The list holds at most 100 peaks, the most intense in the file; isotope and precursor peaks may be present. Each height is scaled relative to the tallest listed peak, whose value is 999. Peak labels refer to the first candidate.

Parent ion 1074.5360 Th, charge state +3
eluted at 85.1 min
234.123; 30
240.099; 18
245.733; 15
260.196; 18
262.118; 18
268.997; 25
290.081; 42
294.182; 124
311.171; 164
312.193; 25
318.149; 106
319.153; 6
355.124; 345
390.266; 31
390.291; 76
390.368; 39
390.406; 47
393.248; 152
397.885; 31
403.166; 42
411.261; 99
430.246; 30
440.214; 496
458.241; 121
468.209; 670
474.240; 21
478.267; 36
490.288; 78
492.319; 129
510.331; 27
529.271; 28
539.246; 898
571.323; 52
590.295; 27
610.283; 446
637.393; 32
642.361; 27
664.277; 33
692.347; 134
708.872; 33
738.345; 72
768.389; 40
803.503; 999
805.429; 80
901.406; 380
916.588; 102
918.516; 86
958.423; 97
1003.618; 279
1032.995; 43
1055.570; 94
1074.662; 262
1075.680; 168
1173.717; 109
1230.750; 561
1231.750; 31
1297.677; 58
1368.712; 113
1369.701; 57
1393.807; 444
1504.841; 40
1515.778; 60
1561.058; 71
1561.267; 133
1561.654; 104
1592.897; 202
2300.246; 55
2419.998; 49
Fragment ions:
260.20: y2 +IK
490.29: y4 +ET
692.35: y6 +SD
805.43: y7 +I
918.52: y8 +L
1055.57: y9 +H
1297.68: y11 +NQ
1368.71: y12 +A
1515.78: y13 +F
1033.00: y18(2+)
642.36: b6
478.27: b5-NH3
Matches:
1. ALPVNFLC(cam)EITADDFFANQHLISDETIK | 0.90
Mods: carbamidomethylation on C8 | Chemical formula: C145H221N35O46S | Monoisotopic mass: 3220.5751 Da | Precursor mass error: +3.4 ppm | Intensity explained: 9% | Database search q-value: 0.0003 | Observed mass: 3220.586 Da
Probably co-isolated: QQDLAAQYGVASIPTIVVFK, charge 2, m/z 1074.59; its peaks: y2 294.18, y3 393.25, y4 492.32, y7 803.50, y8 916.59, y9 1003.62, y10 1074.66, y11 1173.72, y12 1230.75, y13 1393.81, y15 1592.90

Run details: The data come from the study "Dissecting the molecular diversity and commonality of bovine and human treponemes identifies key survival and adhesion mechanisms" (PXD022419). Sample conditions: organism: Treponema phagedenis; material: cell pellet. Digestion of the proteins employed trypsin. Acquired on Q Exactive.